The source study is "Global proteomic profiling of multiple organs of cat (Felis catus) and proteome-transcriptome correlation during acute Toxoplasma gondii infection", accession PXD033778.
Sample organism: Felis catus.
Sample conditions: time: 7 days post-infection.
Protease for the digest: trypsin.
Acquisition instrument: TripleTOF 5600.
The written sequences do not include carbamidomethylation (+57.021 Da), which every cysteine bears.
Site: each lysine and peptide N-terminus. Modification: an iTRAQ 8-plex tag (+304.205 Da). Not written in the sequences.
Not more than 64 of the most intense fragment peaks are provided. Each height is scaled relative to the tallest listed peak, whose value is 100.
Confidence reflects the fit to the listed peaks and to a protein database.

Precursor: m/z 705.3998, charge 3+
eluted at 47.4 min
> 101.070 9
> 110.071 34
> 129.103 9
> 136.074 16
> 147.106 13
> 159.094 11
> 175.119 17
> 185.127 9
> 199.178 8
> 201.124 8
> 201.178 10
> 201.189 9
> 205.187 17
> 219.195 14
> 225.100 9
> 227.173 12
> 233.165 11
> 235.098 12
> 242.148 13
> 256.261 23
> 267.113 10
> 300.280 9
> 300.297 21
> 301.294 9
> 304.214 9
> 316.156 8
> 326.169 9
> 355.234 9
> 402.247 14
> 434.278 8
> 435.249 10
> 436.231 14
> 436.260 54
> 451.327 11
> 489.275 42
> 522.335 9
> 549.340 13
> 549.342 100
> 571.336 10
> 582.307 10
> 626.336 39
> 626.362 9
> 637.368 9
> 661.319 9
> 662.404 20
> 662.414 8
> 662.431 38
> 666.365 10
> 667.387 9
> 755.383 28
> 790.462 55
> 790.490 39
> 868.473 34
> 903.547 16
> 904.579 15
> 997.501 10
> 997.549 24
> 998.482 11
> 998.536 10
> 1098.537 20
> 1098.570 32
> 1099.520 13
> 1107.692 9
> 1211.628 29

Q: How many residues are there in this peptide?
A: 16 residues long.

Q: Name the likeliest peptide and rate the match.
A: MLIQILTELEHSGIGR
Probability correct: 99%

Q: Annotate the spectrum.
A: 101.070 imm(Q), 110.071 imm(H), 175.119 y(1), 355.234 LIQ internal, 402.247 y(4), 436.260 b(1), 489.275 y(5), 549.340 b(2), 626.336 y(6), 662.414 b(3), 755.383 y(7), 790.490 b(4), 868.473 y(8), 903.547 b(5), 997.501 y(9), 1098.570 y(10), 1211.628 y(11)

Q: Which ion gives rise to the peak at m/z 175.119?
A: m/z 175.119 is labelled y(1), which refers to the last residue (R), charge 1+.